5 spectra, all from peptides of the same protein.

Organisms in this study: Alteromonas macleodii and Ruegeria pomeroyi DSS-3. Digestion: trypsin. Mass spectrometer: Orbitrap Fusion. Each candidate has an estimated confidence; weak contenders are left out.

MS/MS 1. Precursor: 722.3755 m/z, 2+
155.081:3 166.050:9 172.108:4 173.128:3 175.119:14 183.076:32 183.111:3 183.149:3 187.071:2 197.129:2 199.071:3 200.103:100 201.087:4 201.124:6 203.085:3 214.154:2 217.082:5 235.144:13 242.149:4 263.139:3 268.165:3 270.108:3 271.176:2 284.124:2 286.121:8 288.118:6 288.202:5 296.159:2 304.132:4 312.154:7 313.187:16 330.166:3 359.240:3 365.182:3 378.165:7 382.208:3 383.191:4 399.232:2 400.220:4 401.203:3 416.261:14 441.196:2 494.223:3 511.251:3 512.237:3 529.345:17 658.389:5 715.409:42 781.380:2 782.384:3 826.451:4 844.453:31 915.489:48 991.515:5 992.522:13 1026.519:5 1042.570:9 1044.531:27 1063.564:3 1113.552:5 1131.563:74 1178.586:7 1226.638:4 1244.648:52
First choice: AQLSEAEGELGAIR
Posterior probability: 99%
Other possibilities: -
Assigned peaks: y1 +R (175.119) | y2 +I (288.202) | y3 +A (359.240) | y4 +G (416.261) | y5 +L (529.345) | y6 +E (658.389) | y7 +G (715.409) | y8 +E (844.453) | y9 +A (915.489) | y10 +E (1044.531) | y11 +S (1131.563) | y12 +L (1244.648) | b2 +AQ (200.103) | b3 +L (313.187) | b4 +S (400.220) | y2-NH3 (271.176) | y4-NH3 (399.232) | y10-H2O (1026.519) | y11-H2O (1113.552) | y12-H2O (1226.638) | b2-NH3 (183.076) | b3-NH3 (296.159) | b4-H2O (382.208) | b4-NH3 (383.191) | b5-H2O (511.251) | b5-NH3 (512.237) | a2 (172.108) | int(LS-CO) (173.128) | int(LS-H2O) (183.111) | int(EG) (187.071) | int(SE-H2O) (199.071) | int(EA) (201.087) | int(LS) (201.124) | int(QL-CO) (214.154) | int(SE) (217.082) | int(QL) (242.149) | int(SEA-H2O) (270.108) | int(SEA) (288.118) | int(LSE-H2O) (312.154) | int(LSE) (330.166) | int(LSEA) (401.203)

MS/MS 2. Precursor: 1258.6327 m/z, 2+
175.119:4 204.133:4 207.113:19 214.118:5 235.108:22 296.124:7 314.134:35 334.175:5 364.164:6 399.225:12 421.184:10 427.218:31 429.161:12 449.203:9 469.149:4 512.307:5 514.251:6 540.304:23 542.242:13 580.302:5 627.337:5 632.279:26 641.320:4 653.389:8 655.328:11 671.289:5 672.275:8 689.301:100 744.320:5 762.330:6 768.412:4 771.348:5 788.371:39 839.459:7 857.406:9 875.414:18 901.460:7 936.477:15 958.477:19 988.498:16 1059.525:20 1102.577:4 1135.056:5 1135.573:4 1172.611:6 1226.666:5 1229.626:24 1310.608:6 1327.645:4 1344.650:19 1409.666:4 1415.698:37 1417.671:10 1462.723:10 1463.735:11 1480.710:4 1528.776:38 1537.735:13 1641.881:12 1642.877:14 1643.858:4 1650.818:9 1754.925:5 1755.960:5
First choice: SFVDPTDLIIADGLTGIVGPNGC(+57.02)GK
Posterior probability: 99%
Other possibilities: -
Assigned peaks: y2 +GK (204.133) | y3 +C(+57.02) (364.164) | y4 +G (421.184) | y6 +PN (632.279) | y7 +G (689.301) | y8 +V (788.371) | y9 +I (901.460) | y10 +G (958.477) | y11 +T (1059.525) | y13 +GL (1229.626) | y15 +AD (1415.698) | y16 +I (1528.776) | b2 +SF (235.108) | b3 +V (334.175) | b4 +D (449.203) | b7 +PTD (762.330) | b8 +L (875.414) | b9 +I (988.498) | b11 +IA (1172.611) | y7-NH3 (672.275) | y8-NH3 (771.348) | b7-H2O (744.320) | b8-H2O (857.406) | a2 (207.113) | int(DPT-H2O) (296.124) | int(DPT) (314.134) | int(PTDL) (427.218) | int(DPTD) (429.161) | int(PTDLI) (540.304) | int(PTDLII) (653.389)

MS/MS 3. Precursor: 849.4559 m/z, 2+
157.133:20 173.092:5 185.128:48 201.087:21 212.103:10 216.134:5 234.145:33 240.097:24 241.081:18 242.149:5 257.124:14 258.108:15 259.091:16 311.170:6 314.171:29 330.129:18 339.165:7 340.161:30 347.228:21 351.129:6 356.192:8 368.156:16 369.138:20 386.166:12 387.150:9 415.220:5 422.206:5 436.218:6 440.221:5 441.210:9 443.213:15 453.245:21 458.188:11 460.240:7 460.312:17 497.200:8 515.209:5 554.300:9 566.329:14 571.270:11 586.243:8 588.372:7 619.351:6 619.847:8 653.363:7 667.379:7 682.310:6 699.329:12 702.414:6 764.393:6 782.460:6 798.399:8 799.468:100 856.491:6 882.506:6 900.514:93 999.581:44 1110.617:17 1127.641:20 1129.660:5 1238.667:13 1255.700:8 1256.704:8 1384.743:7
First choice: IAEEQQVTPNQLLSK
Posterior probability: 99%
Other possibilities: -
Assigned peaks: y2 +SK (234.145) | y3 +L (347.228) | y4 +L (460.312) | y5 +Q (588.372) | y6 +N (702.414) | y7 +P (799.468) | y8 +T (900.514) | y9 +V (999.581) | y10 +Q (1127.641) | y11 +Q (1255.700) | y12 +E (1384.743) | b2 +IA (185.128) | b3 +E (314.171) | b4 +E (443.213) | b5 +Q (571.270) | b6 +Q (699.329) | b7 +V (798.399) | y2-H2O (216.134) | y8-H2O (882.506) | y10-NH3 (1110.617) | y11-NH3 (1238.667) | y11-H2O^2 (619.351) | b6-NH3 (682.310) | a2 (157.133) | a4 (415.220) | int(AE-CO) (173.092) | int(AE) (201.087) | int(PN) (212.103) | int(EQ-H2O) (240.097) | int(EE-H2O) (241.081) | int(QL) (242.149) | int(QQ) (257.124) | int(EQ) (258.108) | int(EE) (259.091) | int(AEE) (330.129) | int(PNQ) (340.161) | int(QQV) (356.192) | int(EQQ-H2O) (368.156) | int(EEQ-H2O) (369.138) | int(EQQ) (386.166) | int(EEQ) (387.150) | int(TPNQ) (441.210) | int(PNQL) (453.245) | int(AEEQ) (458.188) | int(EEQQ) (515.209) | int(PNQLL) (566.329) | int(PNQLLS) (653.363) | y11-H2O^2 iso1 (619.847) | y11 iso1 (1256.704)

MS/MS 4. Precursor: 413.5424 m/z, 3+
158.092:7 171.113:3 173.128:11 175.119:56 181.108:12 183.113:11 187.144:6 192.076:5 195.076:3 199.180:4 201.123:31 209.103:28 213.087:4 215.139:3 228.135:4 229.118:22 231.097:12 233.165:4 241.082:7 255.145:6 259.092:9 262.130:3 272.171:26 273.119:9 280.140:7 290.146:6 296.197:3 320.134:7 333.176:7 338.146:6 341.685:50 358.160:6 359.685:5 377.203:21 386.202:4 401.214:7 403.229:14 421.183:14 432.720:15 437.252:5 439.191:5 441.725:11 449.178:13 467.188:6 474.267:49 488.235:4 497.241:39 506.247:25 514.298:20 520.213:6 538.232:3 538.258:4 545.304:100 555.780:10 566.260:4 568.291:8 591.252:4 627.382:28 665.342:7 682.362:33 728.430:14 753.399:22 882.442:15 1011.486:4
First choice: GAVEEAHAALDR
Posterior probability: 99%
Other possibilities: -
Assigned peaks: y1 +R (175.119) | y2 +D (290.146) | y3 +L (403.229) | y4 +A (474.267) | y5 +A (545.304) | y6 +H (682.362) | y6^2 (341.685) | y7 +A (753.399) | y7^2 (377.203) | y8 +E (882.442) | y8^2 (441.725) | y9 +E (1011.486) | y9^2 (506.247) | y10^2 +V (555.780) | b3 +GAV (228.135) | y1-NH3 (158.092) | y2-NH3 (273.119) | y3-NH3 (386.202) | y6-NH3 (665.342) | y6-NH3^2 (333.176) | y8-H2O^2 (432.720) | y9-H2O^2 (497.241) | int(AV) (171.113) | int(AH-CO) (181.108) | int(AH) (209.103) | int(VE) (229.118) | int(EE-CO) (231.097) | int(EE-H2O) (241.082) | int(EE) (259.092) | int(AHA) (280.140) | int(EAH-H2O) (320.134) | int(EAH) (338.146) | int(VEE) (358.160) | int(EEAH) (467.188)
Apparently also in the isolation window: VTLIEPR, 2+, precursor 414.25. Ions: b2 (201.123) | y2 (272.171) | y3 (401.214) | y4 (514.298) | y5 (627.382) | y6 (728.430)

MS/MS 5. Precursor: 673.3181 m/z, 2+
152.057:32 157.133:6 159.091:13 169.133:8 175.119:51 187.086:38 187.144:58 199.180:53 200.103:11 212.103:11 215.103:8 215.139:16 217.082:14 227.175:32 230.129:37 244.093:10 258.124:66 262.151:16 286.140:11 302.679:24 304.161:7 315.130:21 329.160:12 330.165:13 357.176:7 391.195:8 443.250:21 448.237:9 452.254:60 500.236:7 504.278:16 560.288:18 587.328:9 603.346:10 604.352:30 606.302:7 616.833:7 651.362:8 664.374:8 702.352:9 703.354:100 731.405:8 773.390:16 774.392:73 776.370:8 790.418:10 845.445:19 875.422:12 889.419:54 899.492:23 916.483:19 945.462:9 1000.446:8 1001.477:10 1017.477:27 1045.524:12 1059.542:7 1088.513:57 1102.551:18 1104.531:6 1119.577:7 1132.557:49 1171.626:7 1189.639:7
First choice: AWAQDAPSAAAMR
Posterior probability: 99%
Other possibilities: -
Assigned peaks: y1 +R (175.119) | y4 +AAM (448.237) | y6 +SA (606.302) | y7 +P (703.354) | y8 +A (774.392) | y9 +D (889.419) | y10 +Q (1017.477) | y11 +A (1088.513) | b2 +AW (258.124) | b3 +A (329.160) | y10-NH3 (1000.446) | y10-H2O^2 (500.236) | a2 (230.129) | int(AQD) (315.130) | immonium W (159.091)
Apparently also in the isolation window: TLSEANQVLESR, 2+, precursor 673.85. Ions: b2 (215.139) | y2 (262.151) | y3 (391.195) | y4 (504.278) | y5 (603.346) | y6 (731.405) | y7 (845.445) | y8 (916.483) | y9 (1045.524) | y10 (1132.557)

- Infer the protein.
  Chromosome partition protein Smc (smc, Q5LNH7, Ruegeria pomeroyi).

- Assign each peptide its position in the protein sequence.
  SFVDPTDLIIADGLTGIVGPNGCGK (13-37), GAVEEAHAALDR (424-435), AQLSEAEGELGAIR (480-493), AWAQDAPSAAAMR (620-632), IAEEQQVTPNQLLSK (904-918).

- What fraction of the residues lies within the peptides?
  Residues covered: 79; residues in the protein: 1151; coverage: 7%.